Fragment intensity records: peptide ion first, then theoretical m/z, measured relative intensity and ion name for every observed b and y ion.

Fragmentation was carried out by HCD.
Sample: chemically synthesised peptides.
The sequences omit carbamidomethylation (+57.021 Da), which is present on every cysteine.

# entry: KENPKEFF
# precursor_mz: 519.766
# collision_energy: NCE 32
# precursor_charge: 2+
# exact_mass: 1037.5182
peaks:
166.086 | 999 (y(1))
258.145 | 250 (b(2))
313.155 | 826 (y(2))
363.693 | 192 (b(6)²⁺)
372.188 | 403 (b(3))
437.227 | 538 (b(7)²⁺)
469.241 | 634 (b(4))
570.292 | 269 (y(4))
597.336 | 423 (b(5))
667.345 | 941 (y(5))
726.378 | 442 (b(6))
781.388 | 423 (y(6))
873.446 | 346 (b(7))
910.430 | 327 (y(7))
END

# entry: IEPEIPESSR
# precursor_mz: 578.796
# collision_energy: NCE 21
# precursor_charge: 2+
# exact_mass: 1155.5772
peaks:
243.134 | 120 (b(2))
340.187 | 30 (b(3))
457.733 | 999 (y(8)²⁺)
522.254 | 10 (y(9)²⁺)
575.278 | 90 (y(5))
582.313 | 20 (b(5))
688.362 | 20 (y(6))
914.458 | 150 (y(8))
END

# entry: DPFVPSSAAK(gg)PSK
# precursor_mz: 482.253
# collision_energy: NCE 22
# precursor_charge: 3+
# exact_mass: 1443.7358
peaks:
147.113 | 70 (y(1))
213.087 | 110 (b(2))
234.145 | 30 (y(2))
287.171 | 50 (y(4)²⁺)
322.690 | 160 (y(5)²⁺)
331.198 | 759 (y(3))
358.208 | 190 (y(6)²⁺)
360.155 | 240 (b(3))
401.725 | 40 (y(7)²⁺)
459.224 | 420 (b(4))
493.767 | 999 (y(9)²⁺)
543.301 | 240 (y(10)²⁺)
556.277 | 30 (b(5))
557.780 | 160 (b(10)²⁺)
573.336 | 340 (y(4))
616.835 | 120 (y(11)²⁺)
643.309 | 70 (b(6))
644.373 | 430 (y(5))
665.362 | 70 (y(12)²⁺)
715.410 | 130 (y(6))
730.341 | 130 (b(7))
801.378 | 140 (b(8))
872.415 | 70 (b(9))
986.527 | 70 (y(9))
END

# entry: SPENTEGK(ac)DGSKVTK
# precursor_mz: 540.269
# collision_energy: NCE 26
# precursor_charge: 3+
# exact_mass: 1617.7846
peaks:
147.113 | 148 (y(1))
185.092 | 351 (b(2))
248.160 | 148 (y(2))
310.192 | 222 (y(6)²⁺)
314.135 | 167 (b(3))
347.229 | 55 (y(3))
367.706 | 74 (y(7)²⁺)
428.178 | 74 (b(4))
443.201 | 37 (b(8)²⁺)
452.759 | 37 (y(8)²⁺)
481.269 | 296 (y(9)²⁺)
529.225 | 74 (b(5))
545.791 | 167 (y(10)²⁺)
596.314 | 388 (y(11)²⁺)
619.377 | 167 (y(6))
636.789 | 19 (b(12)²⁺)
653.336 | 703 (y(12)²⁺)
658.268 | 55 (b(6))
686.323 | 92 (b(13)²⁺)
717.857 | 999 (y(13)²⁺)
734.404 | 278 (y(7))
736.847 | 55 (b(14)²⁺)
766.384 | 148 (y(14)²⁺)
961.531 | 37 (y(9))
1000.422 | 55 (b(9))
END

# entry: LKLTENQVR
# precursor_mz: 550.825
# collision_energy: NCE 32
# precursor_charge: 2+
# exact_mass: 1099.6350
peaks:
175.119 | 60 (y(1))
242.186 | 220 (b(2))
274.187 | 10 (y(2))
355.270 | 100 (b(3))
402.246 | 20 (y(3))
494.283 | 270 (y(8)²⁺)
516.289 | 100 (y(4))
645.331 | 120 (y(5))
746.379 | 529 (y(6))
859.463 | 999 (y(7))
987.558 | 20 (y(8))
END

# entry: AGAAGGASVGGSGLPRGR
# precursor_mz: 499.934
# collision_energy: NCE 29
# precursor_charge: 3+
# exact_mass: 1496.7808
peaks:
129.066 | 80 (b(2))
200.103 | 190 (b(3))
271.140 | 40 (b(4))
328.162 | 20 (b(5))
385.183 | 10 (b(6))
400.230 | 10 (y(8)²⁺)
428.741 | 110 (y(9)²⁺)
478.275 | 70 (y(10)²⁺)
521.791 | 220 (y(11)²⁺)
557.310 | 100 (y(12)²⁺)
585.821 | 280 (y(13)²⁺)
614.331 | 999 (y(14)²⁺)
649.850 | 420 (y(15)²⁺)
685.368 | 70 (y(16)²⁺)
713.879 | 70 (y(17)²⁺)
856.475 | 10 (y(9))
END

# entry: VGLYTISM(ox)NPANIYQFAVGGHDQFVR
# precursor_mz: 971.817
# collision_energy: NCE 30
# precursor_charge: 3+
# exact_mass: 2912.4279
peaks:
157.097 | 40 (b(2))
175.119 | 160 (y(1))
270.181 | 380 (b(3))
274.187 | 30 (y(2))
401.204 | 20 (y(6)²⁺)
421.256 | 40 (y(3))
433.245 | 40 (b(4))
458.225 | 30 (y(8)²⁺)
507.759 | 30 (y(9)²⁺)
534.292 | 110 (b(5))
549.314 | 320 (y(4))
616.812 | 30 (y(11)²⁺)
647.376 | 40 (b(6))
664.341 | 170 (y(5))
762.373 | 40 (y(13)²⁺)
801.400 | 170 (y(6))
858.422 | 240 (y(7))
875.937 | 70 (y(15)²⁺)
911.455 | 30 (y(16)²⁺)
915.443 | 999 (y(8))
959.982 | 529 (y(17)²⁺)
995.487 | 40 (b(9))
1014.512 | 559 (y(9))
1017.003 | 200 (y(18)²⁺)
1085.549 | 490 (y(10))
1090.521 | 100 (y(19)²⁺)
1134.037 | 200 (y(20)²⁺)
1190.579 | 40 (y(21)²⁺)
1232.617 | 549 (y(11))
1241.103 | 80 (y(22)²⁺)
1360.676 | 370 (y(12))
1523.739 | 350 (y(13))
1636.823 | 80 (y(14))
1750.866 | 40 (y(15))
END

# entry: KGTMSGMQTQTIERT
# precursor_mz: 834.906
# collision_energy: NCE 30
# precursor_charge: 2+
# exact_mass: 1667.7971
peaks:
186.124 | 180 (b(2))
276.167 | 311 (y(2))
287.171 | 131 (b(3))
405.209 | 262 (y(3))
418.212 | 262 (b(4))
505.244 | 164 (b(5))
518.293 | 164 (y(4))
576.263 | 49 (b(11)²⁺)
619.341 | 262 (y(5))
693.306 | 213 (b(7))
747.400 | 213 (y(6))
770.858 | 82 (y(14)²⁺)
775.377 | 426 (b(14)²⁺)
821.364 | 147 (b(8))
848.447 | 590 (y(7))
922.412 | 65 (b(9))
976.506 | 459 (y(8))
1050.471 | 115 (b(10))
1107.546 | 279 (y(9))
1151.518 | 82 (b(11))
1164.568 | 720 (y(10))
1251.600 | 999 (y(11))
1382.640 | 262 (y(12))
1393.645 | 98 (b(13))
1483.688 | 164 (y(13))
1540.709 | 360 (y(14))
END

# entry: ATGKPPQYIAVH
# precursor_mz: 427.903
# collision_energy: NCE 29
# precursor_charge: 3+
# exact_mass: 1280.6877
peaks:
156.077 | 460 (y(1))
173.092 | 150 (b(2))
255.145 | 80 (y(2))
326.182 | 110 (y(3))
414.224 | 120 (y(7)²⁺)
422.222 | 20 (b(8)²⁺)
439.266 | 70 (y(4))
455.261 | 20 (b(5))
462.751 | 999 (y(8)²⁺)
526.798 | 30 (y(9)²⁺)
552.314 | 10 (b(6))
555.309 | 100 (y(10)²⁺)
602.330 | 100 (y(5))
605.833 | 50 (y(11)²⁺)
680.373 | 40 (b(7))
730.388 | 20 (y(6))
827.441 | 90 (y(7))
843.436 | 10 (b(8))
924.494 | 250 (y(8))
END

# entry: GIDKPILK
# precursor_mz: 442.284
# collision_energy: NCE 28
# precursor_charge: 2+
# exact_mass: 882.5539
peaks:
147.113 | 380 (y(1))
171.113 | 250 (b(2))
260.197 | 140 (y(2))
286.140 | 50 (b(3))
299.718 | 30 (y(5)²⁺)
357.231 | 180 (y(6)²⁺)
373.281 | 10 (y(3))
413.773 | 80 (y(7)²⁺)
414.235 | 10 (b(4))
470.334 | 370 (y(4))
511.287 | 40 (b(5))
598.429 | 190 (y(5))
624.372 | 260 (b(6))
713.456 | 999 (y(6))
737.456 | 220 (b(7))
END